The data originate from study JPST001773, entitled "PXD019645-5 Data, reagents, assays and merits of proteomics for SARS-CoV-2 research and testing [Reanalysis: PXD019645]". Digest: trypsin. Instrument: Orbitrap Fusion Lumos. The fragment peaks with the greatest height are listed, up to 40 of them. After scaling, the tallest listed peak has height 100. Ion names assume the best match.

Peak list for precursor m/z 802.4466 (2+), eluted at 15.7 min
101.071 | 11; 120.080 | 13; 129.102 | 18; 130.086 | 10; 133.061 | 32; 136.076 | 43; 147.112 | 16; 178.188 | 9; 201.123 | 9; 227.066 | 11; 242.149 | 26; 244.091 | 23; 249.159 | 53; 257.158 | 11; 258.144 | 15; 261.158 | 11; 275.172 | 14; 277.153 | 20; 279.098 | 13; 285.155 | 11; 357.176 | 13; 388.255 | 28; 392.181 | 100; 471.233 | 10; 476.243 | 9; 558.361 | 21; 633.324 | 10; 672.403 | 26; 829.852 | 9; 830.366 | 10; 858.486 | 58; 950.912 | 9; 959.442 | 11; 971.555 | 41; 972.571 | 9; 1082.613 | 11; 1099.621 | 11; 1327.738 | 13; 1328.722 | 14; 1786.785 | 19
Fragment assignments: Q immonium = 101.071 | y1-18 = 129.102 | y1-17 = 130.086 | Y immonium = 136.076 | y1 = 147.112 | int. LQ = 242.149 | a2 = 249.159 | y2-18 = 257.158 | y2-17 = 258.144 | y2 = 275.172 | b2 = 277.153 | int. YD = 279.098 | int. NGL = 285.155 | int. DLQ = 357.176 | y3 = 388.255 | b3 = 392.181 | int. LWNG = 471.233 | y5 = 558.361 | b5 = 633.324 | y6 = 672.403 | y7 = 858.486 | y8 = 971.555 | y9-17 = 1082.613 | y9 = 1099.621 | y11 = 1327.738
Suggested sequence: IYDLQLWNGLLQK
Match probability: 99%
PTMs: none; Molecular formula: C76H118N18O20; Error: +1.0 ppm; Cleavages seen: 10 of 12; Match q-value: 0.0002; Observed mass: 1602.879 Da; Stretches of unproven order: I1-Y2, G9-L10